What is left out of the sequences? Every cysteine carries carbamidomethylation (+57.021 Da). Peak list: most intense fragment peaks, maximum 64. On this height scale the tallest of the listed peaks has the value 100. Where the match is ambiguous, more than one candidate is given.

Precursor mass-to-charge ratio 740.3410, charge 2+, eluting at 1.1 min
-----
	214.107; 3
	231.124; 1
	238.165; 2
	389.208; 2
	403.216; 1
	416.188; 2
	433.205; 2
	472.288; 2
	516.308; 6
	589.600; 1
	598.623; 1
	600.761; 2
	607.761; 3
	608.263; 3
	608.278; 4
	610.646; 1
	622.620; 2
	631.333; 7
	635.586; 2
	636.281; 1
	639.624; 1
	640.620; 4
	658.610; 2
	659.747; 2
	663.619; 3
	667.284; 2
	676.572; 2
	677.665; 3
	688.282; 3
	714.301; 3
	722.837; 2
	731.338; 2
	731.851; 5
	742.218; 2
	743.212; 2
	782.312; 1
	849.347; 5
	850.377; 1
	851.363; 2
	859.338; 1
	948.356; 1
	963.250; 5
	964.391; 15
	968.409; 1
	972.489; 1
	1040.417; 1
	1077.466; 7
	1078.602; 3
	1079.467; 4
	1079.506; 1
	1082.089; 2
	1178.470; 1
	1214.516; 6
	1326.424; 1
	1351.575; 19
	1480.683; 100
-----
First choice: KHHLDGETEEER - 99%
PTMs: none | Elemental formula: C60H94N20O24 | Calculated mass: 1478.6750 Da | Error: -5.1 ppm | Share of listed intensity explained: 30% | Cleavages seen: 6 of 11 | From protein: Glutathione S-transferase Mu 1 (Gstm1, P10649) | Protein positions: 83-94 | Taxon: Mus musculus | Observed mass: 1478.667 Da | Residues the ladder does not order: G6-E9, E10-R12
Annotation: [(238.165, "a2"), (403.216, "b3"), (433.205, "y3"), (516.308, "b4"), (607.761, "y10²⁺"), (608.263, "y10²⁺ 13C"), (631.333, "b5"), (667.284, "y11-H2O²⁺"), (731.338, "parent-H2O²⁺"), (849.347, "y7"), (964.391, "y8"), (1077.466, "y9"), (1214.516, "y10"), (1351.575, "y11")]

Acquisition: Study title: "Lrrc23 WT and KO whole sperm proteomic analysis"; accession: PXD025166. Sample from Mus musculus. Experimental condition: material: sperm; genotype: wild type; extract: urea lysate, trypsin digest. Proteolytic enzyme: trypsin. MS instrument: timsTOF Pro.